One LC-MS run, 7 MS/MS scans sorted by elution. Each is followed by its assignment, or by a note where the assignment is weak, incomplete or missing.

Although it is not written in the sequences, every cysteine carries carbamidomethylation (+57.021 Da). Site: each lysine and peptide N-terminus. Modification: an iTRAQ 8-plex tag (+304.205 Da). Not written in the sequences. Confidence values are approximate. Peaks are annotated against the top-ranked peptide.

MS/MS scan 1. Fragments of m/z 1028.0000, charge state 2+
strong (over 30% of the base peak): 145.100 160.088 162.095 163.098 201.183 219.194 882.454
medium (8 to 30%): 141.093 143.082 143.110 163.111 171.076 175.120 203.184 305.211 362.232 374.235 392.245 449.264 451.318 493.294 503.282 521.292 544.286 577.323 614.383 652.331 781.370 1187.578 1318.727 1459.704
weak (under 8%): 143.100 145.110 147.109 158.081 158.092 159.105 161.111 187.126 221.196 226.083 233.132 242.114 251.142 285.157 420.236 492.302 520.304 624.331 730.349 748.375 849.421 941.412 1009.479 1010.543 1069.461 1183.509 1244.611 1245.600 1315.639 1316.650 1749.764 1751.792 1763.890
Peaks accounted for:
451.318	y1
614.383	y2
392.245	b1
521.292	b2
652.331	b3
781.370	b4
941.412	b5
1069.461	b6
1183.509	b7
503.282	b2-18
493.294	a2
624.331	a3
305.211	cleaved tag
Plausible peptides:
#1 SEMECQNQEYK picked at isotope +1 | very likely, 90%
Mods: only the fixed ones
Molecular formula: C71[13C]14H136N22[15N]2O30S2
Bonds covered: 9 of 10
From protein: Keratin, type I cytoskeletal 13 (KRT13, P13646)

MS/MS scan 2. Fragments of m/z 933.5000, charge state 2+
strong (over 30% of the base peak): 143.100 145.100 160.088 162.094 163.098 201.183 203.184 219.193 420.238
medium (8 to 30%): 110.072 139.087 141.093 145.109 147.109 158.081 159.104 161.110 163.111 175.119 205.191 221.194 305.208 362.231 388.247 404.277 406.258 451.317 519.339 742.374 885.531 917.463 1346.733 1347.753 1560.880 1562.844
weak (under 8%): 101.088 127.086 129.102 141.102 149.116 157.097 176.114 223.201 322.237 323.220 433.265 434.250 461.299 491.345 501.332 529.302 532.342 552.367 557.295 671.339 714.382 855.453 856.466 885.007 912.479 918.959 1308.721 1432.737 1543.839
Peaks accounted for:
451.317	y1
856.466	y4
420.238	b1
557.295	b2
671.339	b4
742.374	b5
855.453	b6
912.479	b7
714.382	y11-18^2+
529.302	a2
110.072	imm H
305.208	cleaved tag
Plausible peptides:
#1 DHGGALGPEEFK picked at isotope +1 | very likely, 90%
Mods: only the fixed ones
Molecular formula: C69[13C]14H129N21[15N]2O25
Bonds covered: 8 of 11
From protein: Alpha-actinin-4 (ACTN4, O43707)

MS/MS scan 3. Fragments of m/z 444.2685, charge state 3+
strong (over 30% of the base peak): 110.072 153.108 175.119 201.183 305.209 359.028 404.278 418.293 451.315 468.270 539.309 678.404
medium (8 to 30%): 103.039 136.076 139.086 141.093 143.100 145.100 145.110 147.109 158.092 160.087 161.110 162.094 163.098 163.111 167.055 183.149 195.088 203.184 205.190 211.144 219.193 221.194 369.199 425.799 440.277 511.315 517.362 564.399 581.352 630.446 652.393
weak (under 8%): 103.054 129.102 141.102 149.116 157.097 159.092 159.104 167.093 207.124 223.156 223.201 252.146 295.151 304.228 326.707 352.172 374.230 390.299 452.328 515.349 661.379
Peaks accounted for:
175.119	y1
369.199	y3
581.352	y5
678.404	y6
539.309	b2
652.393	b3
158.092	y1-17
295.151	y2-17
352.172	y3-17
661.379	y6-17
440.277	a1
511.315	a2
110.072	imm H
136.076	imm Y
Plausible peptides:
#1 YALPLVGHR picked at isotope +1 | near certain, 99%
Mods: only the fixed ones
Molecular formula: C55[13C]7H100N17[15N]O14
Bonds covered: 5 of 8
From protein: Protein disulfide-isomerase A4 (PDIA4, P13667)

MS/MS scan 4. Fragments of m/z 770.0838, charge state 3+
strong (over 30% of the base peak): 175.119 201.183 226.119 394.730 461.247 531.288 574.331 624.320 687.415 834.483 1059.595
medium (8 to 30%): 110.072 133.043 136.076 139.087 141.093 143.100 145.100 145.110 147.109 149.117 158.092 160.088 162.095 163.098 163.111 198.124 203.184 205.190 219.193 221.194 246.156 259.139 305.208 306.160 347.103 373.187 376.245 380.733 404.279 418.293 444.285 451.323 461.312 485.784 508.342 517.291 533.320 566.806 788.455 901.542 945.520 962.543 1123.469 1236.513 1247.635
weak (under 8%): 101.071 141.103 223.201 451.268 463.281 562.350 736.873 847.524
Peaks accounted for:
175.119	y1
461.247	y5
574.331	y6
687.415	y7
834.483	y8
962.543	y9
1059.595	y10
461.312	b1
788.455	b4
394.730	b4^2+
901.542	b5
531.288	b6^2+
566.806	b7^2+
1247.635	b8
624.320	b8^2+
736.873	b10^2+
158.092	y1-17
259.139	y2-17
945.520	y9-17
198.124	internal PQ-28
226.119	internal PQ
347.103	internal CAD
373.187	internal PQF
101.071	imm Q
133.043	imm C(cam)
Plausible peptides:
#1 RPTEICADPQFIIGGATR picked at isotope +2 | near certain, 99%
Mods: only the fixed ones
Molecular formula: C93[13C]7H164N29[15N]O30S
Bonds covered: 12 of 17
From protein: Calpain-2 catalytic subunit (CAPN2, P17655)

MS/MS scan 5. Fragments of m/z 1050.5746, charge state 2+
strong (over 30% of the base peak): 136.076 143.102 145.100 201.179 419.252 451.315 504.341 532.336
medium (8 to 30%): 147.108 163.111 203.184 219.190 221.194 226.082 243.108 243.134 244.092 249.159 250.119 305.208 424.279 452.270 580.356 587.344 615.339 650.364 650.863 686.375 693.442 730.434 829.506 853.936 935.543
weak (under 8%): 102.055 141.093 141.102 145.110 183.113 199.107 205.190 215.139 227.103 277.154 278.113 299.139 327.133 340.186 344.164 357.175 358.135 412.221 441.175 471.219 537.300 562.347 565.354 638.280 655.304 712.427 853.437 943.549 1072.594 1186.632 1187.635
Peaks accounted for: no ion series assigned
Plausible peptides: unassigned

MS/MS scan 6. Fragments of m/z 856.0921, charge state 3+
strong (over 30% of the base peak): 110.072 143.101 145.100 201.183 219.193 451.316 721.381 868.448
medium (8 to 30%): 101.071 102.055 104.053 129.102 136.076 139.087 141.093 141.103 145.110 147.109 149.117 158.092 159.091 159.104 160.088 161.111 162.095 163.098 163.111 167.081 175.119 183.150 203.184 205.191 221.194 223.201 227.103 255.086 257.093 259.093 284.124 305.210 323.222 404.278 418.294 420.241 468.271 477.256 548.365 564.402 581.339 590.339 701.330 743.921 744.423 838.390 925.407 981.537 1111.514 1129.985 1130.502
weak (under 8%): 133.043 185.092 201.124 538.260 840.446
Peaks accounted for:
175.119	y1
538.260	y4
701.330	y5
838.390	y6
925.407	y7
1111.514	y9
477.256	b2
590.339	b3
721.381	b4
868.448	b5
981.537	b6
158.092	y1-17
102.055	imm E
104.053	imm M
110.072	imm H
136.076	imm Y
305.210	cleaved tag
Plausible peptides:
#1 GDLMFLLDSSASVSHYEFSR picked at isotope +1 | near certain, 99%
Mods: only the fixed ones
Molecular formula: C107[13C]7H173N28[15N]O36S
Bonds covered: 11 of 19
From protein: von Willebrand factor A domain-containing protein 1 (VWA1, Q6PCB0)

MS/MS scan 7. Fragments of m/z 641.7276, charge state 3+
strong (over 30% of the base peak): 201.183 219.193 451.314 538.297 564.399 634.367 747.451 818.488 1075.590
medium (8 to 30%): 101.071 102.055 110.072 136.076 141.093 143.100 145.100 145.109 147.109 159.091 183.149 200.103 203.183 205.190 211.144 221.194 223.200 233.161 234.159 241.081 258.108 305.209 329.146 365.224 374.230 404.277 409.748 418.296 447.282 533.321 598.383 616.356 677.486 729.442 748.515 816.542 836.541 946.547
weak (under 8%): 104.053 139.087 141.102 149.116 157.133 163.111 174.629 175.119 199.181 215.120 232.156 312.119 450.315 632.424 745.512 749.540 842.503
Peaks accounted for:
451.314	y1
564.399	y2
677.486	y3
748.515	y4
418.296	b1
533.321	b2
634.367	b3
747.451	b4
818.488	b5
946.547	b6
1075.590	b7
616.356	b3-18
729.442	b4-18
200.103	internal AQ
258.108	internal QE
329.146	internal AQE
101.071	imm Q
102.055	imm E
305.209	cleaved tag
Plausible peptides:
#1 LDTLAQEVALLK picked at isotope +1 | near certain, 99%
Mods: only the fixed ones
Molecular formula: C73[13C]14H152N20[15N]2O25
Bonds covered: 11 of 11
From protein: Tetranectin (CLEC3B, P05452)

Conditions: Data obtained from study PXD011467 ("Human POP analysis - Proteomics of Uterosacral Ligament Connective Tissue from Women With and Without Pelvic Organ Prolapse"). Organism of origin: Homo sapiens. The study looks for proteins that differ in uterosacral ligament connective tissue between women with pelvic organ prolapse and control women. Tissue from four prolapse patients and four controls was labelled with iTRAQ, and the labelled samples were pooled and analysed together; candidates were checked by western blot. Tissue ground in liquid nitrogen, extracted in SDS/DTT/Tris buffer at 95 °C with sonication, tryptic digestion, iTRAQ labelling, LC-MS/MS on a Q Exactive. Experimental condition: material: uterosacral ligament connective tissue. Digestion was done with trypsin. Note that the instrument was Q Exactive.